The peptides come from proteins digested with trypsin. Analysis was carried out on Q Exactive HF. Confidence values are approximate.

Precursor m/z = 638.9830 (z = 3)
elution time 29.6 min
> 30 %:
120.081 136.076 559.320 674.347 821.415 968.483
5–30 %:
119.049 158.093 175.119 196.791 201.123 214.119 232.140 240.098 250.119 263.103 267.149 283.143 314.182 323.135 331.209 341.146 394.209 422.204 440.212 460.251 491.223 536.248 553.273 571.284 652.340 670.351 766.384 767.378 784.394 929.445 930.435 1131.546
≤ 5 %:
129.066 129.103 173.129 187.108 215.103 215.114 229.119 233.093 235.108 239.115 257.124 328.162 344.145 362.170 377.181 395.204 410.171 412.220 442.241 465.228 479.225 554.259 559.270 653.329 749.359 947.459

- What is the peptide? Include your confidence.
  - QQTVGGVNYFFDVEVGR - 99%

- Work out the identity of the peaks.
  immonium F 120.081
immonium Y 136.076
y1-NH3 158.093
int TV-CO 173.129
y1 175.119
int DV-CO 187.108
int TV 201.123
int VN 214.119
int DV 215.103
y2-NH3 215.114
int VE 229.119
y2 232.140
int FD-CO 235.108
b2-H2O 239.115
b2-NH3 240.098
b2 257.124
int FD 263.103
y3-NH3 314.182
int GGVN 328.162
y3 331.209
b3-NH3 341.146
int DVE 344.145
int FDV 362.170
int VNY 377.181
int FFD 410.171
b4-NH3 440.212
y4-H2O 442.241
y4 460.251
b6-H2O 553.273
b6-NH3 554.259
y5 559.320
b6 571.284
b7-H2O 652.340
b7-NH3 653.329
b7 670.351
y6 674.347
b8-H2O 766.384
b8 784.394
y7 821.415
b9-H2O 929.445
b9-NH3 930.435
b9 947.459
y8 968.483
y9 1131.546

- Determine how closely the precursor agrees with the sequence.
  From the calculated m/z, 638.9830, an error of 0.0 ppm follows.